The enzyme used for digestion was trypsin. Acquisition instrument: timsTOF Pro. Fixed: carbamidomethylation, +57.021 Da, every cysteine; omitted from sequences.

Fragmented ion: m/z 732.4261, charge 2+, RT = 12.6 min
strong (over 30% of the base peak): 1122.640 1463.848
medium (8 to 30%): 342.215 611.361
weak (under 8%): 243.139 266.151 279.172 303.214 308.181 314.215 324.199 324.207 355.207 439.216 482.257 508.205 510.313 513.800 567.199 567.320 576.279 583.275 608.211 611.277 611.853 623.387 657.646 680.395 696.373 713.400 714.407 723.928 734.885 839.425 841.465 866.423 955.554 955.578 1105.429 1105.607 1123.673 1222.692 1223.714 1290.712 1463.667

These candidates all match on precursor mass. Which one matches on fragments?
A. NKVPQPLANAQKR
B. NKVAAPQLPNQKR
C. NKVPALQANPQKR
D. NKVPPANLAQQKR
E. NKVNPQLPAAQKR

It's C: NKVPALQANPQKR. b and y ion matches: 5 for A, 5 for B, 8 for C, 4 for D and 4 for E.

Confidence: 99%
Annotation: 1463.848 [precursor] | 1122.640 [y10] | 342.215 [b3] | 611.361 [y11^2] | 841.465 [y7] | 314.215 [a3] | 1105.607 [y10-NH3] | 623.387 [b6] | 510.313 [b5] | 713.400 [y6] | 696.373 [y6-NH3] | 303.214 [y2] | 324.207 [b3-H2O]